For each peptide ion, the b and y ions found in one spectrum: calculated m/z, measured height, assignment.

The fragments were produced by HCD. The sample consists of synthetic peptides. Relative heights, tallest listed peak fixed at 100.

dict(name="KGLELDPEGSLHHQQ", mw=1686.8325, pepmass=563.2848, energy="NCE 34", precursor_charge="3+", data=[
    (147.076,34.2,"y1"),
    (186.124,2.3,"b2"),
    (275.130,12.0,"y4++"),
    (299.208,4.7,"b3"),
    (328.684,1.8,"b6++"),
    (375.188,2.0,"y6++"),
    (377.211,4.3,"b7++"),
    (403.699,4.9,"y7++"),
    (412.194,25.4,"y3"),
    (428.250,16.5,"b4"),
    (441.732,2.0,"b8++"),
    (516.747,25.2,"y9++"),
    (541.334,15.4,"b5"),
    (549.253,13.0,"y4"),
    (574.260,2.2,"y10++"),
    (638.830,3.6,"b12++"),
    (656.361,100.0,"b6"),
    (662.337,5.4,"y5"),
    (707.360,7.4,"b13++"),
    (749.369,5.3,"y6"),
    (753.414,5.0,"b7"),
    (771.389,6.4,"b14++"),
    (806.390,21.7,"y7"),
    (882.457,4.0,"b8"),
    (935.433,6.5,"y8"),
    (939.478,3.8,"b9"),
    (1026.510,4.5,"b10"),
    (1032.486,10.5,"y9"),
    (1139.594,4.7,"b11"),
    (1276.653,3.3,"b12")
])

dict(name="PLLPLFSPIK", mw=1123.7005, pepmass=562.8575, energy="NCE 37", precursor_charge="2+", data=[
    (147.113,10.5,"y1"),
    (211.144,100.0,"b2"),
    (260.197,4.0,"y2"),
    (324.228,10.2,"b3"),
    (357.250,31.2,"y3"),
    (401.247,5.0,"y7++"),
    (421.281,1.0,"b4"),
    (444.282,19.3,"y4"),
    (534.365,1.0,"b5"),
    (591.350,10.3,"y5"),
    (704.434,5.3,"y6"),
    (768.465,1.2,"b7"),
    (801.487,65.5,"y7"),
    (914.571,14.8,"y8"),
    (1027.655,3.2,"y9")
])

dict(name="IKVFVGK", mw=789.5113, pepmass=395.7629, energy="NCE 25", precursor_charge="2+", data=[
    (147.113,4.1,"y1"),
    (204.134,15.3,"y2"),
    (242.186,13.7,"b2"),
    (303.203,14.3,"y3"),
    (339.221,25.0,"y6++"),
    (341.255,4.9,"b3"),
    (450.271,19.5,"y4"),
    (488.323,0.5,"b4"),
    (549.340,100.0,"y5"),
    (587.392,1.5,"b5"),
    (644.413,1.3,"b6"),
    (677.434,41.7,"y6")
])

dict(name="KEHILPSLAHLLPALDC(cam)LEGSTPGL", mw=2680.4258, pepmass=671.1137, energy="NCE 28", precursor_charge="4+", data=[
    (132.102,15.7,"y1"),
    (189.123,4.7,"y2"),
    (269.157,2.0,"b7+++"),
    (286.176,100.0,"y3"),
    (387.224,3.8,"y4"),
    (507.636,2.8,"b14+++"),
    (508.288,2.4,"b4"),
    (563.822,6.1,"b10++"),
    (583.673,4.4,"b16+++"),
    (620.364,10.9,"b11++"),
    (621.372,13.4,"b5"),
    (660.320,3.6,"y7"),
    (676.906,34.6,"b12++"),
    (725.432,3.3,"b13++"),
    (760.951,34.5,"b14++"),
    (817.493,16.9,"b15++"),
    (875.007,25.6,"b16++"),
    (955.022,26.5,"b17++"),
    (1011.564,9.7,"b18++"),
    (1076.085,4.3,"b19++"),
    (1104.596,3.5,"b20++"),
    (1352.805,2.6,"b12")
])